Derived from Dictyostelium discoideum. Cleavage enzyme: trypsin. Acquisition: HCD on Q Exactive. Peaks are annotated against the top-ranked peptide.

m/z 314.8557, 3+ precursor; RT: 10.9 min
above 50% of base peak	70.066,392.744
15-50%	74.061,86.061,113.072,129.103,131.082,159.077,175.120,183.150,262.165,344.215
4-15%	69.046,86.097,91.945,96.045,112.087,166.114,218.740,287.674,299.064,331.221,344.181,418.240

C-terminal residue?
Arginine, symbol R.

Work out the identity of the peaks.
175.120 y1 +R, 331.221 y2 +R, 166.114 y2^2, 287.674 y4^2 +KD, 344.215 y5^2 +I, 392.744 y6^2 +P, 262.165 y6^3, 159.077 b2 +GT, 131.082 a2, 70.066 P immonium, 74.061 T immonium, 86.097 L/I immonium, 112.087 R-17 immonium

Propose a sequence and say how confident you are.
GTPIKDRR, confident